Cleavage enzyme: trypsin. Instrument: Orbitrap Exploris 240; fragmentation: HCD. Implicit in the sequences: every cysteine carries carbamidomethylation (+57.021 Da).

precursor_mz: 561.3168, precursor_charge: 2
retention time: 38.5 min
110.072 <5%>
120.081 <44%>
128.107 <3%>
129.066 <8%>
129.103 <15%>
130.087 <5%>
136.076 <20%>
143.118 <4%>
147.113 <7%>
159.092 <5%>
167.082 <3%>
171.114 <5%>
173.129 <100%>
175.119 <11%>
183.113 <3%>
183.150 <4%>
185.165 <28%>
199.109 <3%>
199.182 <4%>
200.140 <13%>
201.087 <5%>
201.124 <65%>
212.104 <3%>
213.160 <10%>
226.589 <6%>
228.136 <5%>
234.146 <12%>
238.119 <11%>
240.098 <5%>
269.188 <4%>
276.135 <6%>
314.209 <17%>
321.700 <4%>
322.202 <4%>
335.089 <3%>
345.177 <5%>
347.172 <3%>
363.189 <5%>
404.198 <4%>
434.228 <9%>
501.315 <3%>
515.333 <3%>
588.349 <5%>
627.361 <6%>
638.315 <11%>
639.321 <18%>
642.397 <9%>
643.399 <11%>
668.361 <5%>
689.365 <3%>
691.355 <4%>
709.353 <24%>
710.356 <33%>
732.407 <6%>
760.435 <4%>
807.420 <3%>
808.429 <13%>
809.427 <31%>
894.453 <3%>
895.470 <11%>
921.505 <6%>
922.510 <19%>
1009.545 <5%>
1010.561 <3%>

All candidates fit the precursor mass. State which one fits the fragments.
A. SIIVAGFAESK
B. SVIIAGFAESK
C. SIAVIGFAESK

Option A. Matched b and y ions: 10 for A, 6 for B and 7 for C.

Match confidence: very high
Explained peaks:
- 120.081: imm F
- 129.066: internal AG
- 129.103: y1-H2O
- 130.087: y1-NH3
- 143.118: internal VA-CO
- 147.113: y1
- 171.114: internal VA
- 173.129: a2
- 183.113: b2-H2O
- 185.165: internal IV-CO
- 201.087: internal AE
- 201.124: b2
- 213.160: internal IV
- 228.136: internal VAG
- 234.146: y2
- 276.135: internal AGF
- 314.209: b3
- 345.177: y3-H2O
- 347.172: internal AGFA
- 363.189: y3
- 434.228: y4
- 638.315: y6
- 709.353: y7
- 808.429: y8
- 921.505: y9